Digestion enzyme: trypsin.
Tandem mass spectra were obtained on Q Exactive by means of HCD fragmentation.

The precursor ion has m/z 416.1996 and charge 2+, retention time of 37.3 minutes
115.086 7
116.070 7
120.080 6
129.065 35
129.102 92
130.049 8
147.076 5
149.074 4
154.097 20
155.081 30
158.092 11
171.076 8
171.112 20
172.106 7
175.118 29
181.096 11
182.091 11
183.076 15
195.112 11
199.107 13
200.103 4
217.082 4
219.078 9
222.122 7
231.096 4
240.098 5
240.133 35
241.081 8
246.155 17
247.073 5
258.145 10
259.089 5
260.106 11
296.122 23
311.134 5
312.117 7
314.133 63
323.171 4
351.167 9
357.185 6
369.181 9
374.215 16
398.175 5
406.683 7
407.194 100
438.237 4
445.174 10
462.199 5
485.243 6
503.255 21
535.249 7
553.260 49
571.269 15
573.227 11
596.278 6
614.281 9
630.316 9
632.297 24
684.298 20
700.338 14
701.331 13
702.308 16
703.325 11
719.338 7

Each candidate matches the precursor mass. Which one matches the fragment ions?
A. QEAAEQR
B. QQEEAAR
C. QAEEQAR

Answer: C
b and y ions matched: 3 for A, 3 for B and 6 for C.

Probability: 0.99
Fragment ions: 175.118 [y1] | 246.155 [y2] | 374.215 [y3] | 503.255 [y4] | 632.297 [y5] | 200.103 [b2] | 158.092 [y1-NH3] | 357.185 [y3-NH3] | 485.243 [y4-H2O] | 614.281 [y5-H2O] | 182.091 [b2-H2O] | 183.076 [b2-NH3] | 311.134 [b3-H2O] | 312.117 [b3-NH3] | 172.106 [a2] | 407.194 [precursor-H2O++]